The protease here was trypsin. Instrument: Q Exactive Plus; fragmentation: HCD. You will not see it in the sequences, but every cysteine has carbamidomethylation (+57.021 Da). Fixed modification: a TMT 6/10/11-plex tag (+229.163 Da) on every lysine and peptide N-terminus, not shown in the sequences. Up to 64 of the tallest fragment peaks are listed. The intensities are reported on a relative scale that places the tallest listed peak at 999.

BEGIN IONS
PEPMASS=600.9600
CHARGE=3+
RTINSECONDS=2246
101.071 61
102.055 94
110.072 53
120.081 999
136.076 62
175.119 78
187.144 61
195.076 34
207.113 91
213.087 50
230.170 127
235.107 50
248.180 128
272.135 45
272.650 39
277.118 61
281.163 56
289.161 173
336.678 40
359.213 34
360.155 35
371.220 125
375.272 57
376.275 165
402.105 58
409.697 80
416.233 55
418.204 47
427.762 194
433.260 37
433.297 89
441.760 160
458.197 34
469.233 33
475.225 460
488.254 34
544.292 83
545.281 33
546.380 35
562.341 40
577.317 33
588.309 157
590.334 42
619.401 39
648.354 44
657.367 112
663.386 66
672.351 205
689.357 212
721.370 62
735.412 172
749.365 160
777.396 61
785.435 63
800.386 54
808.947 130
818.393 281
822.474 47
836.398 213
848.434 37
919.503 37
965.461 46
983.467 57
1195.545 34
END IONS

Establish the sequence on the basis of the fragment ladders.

Precursor m/z 600.9600, charge 3+, neutral mass 1799.858 Da.

y series, C-terminal residue first, counted from water plus a proton (19.018):
y1 175.119: +156.101 = R
y2 289.161: +114.042 = N
y3 418.204: +129.043 = E
y4 475.225: +57.021 = G
y5 588.309: +113.084 = L/I
y6 689.357: +101.048 = T
y7 818.393: +129.036 = E
y8 965.461: +147.068 = F
End of the y ladder to MH+: 835.40 = a stretch of undetermined residues

Starting from a proton (1.007), the b series reads from the N-terminus:
b1 359.213: +358.206 = E with the terminal +229.16
b2 488.254: +129.041 = E
b3 545.281: +57.027 = G
b5 749.365: +204.084 = perhaps F + G (order unknown)
b6 836.398: +87.033 = S
b7 983.467: +147.069 = F

Combined: EEG{204.084}SFETLGENR. These steps give only the mass of each gap. L stands for leucine or isoleucine, which have the same mass.

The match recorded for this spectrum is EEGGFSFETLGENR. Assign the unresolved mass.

Gap 204.084 -> GF (204.090)
The peptide's calculated mass is 1799.853 Da.

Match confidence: secure
Fragment matches:
120.081	imm. F
475.225	y4
818.393	y7
836.398	b6
689.357	y6
289.161	y2
749.365	b5
588.309	y5
230.170	cleaved tag
102.055	imm. E
207.113	int. FS-CO
175.119	y1
721.370	a5
277.118	int. FE
983.467	b7
800.386	y7-H2O
235.107	int. FS
418.204	y3
965.461	y8
272.135	y2-NH3
488.254	b2
1195.545	b9-H2O
458.197	y4-NH3
359.213	b1
545.281	b3